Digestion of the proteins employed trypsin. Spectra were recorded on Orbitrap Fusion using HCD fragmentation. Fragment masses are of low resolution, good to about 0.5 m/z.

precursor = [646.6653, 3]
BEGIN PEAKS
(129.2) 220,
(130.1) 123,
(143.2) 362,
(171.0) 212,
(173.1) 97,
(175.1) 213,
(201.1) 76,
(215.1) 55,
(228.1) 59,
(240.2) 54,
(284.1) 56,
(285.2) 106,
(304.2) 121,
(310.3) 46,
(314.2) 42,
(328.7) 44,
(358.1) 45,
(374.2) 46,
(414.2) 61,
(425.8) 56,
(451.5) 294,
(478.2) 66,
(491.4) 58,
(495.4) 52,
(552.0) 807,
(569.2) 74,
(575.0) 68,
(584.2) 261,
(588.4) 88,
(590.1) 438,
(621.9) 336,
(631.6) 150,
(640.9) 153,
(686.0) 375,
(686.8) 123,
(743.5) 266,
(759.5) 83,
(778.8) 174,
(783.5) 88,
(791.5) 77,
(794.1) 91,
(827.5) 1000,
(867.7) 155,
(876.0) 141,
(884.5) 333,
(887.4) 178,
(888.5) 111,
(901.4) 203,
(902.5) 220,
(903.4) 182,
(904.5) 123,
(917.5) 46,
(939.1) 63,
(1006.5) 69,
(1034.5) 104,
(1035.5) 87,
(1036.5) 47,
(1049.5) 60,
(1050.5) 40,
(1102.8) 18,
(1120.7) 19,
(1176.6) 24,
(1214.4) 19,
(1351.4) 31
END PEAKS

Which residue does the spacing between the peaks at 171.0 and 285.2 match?
The match is asparagine (N): gap 114.2, residue mass 114.0.

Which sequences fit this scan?
1. GINPADKPAWAREVEER, 99%

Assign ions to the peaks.
y(1) (175.1) | y(2) (304.2) | y(10)²⁺ (621.9) | y(11)²⁺ (686.0) | y(12)²⁺ (743.5) | y(13)²⁺ (778.8) | y(14)²⁺ (827.5) | y(14)³⁺ (552.0) | y(15)²⁺ (884.5) | y(15)³⁺ (590.1) | b(2) (171.0) | b(3) (285.2) | a(2) (143.2) | p-H2O³⁺ (640.9)

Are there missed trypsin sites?
After R12; 1 in total.

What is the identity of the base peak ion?
You are looking at y(14)²⁺ at m/z 827.5, which corresponds to the last 14 residues (PADKPAWAREVEER), charge 2+.

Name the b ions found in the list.
b2 and b3.

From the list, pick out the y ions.
y1, y2, y10, y11, y12, y13, y14 and y15.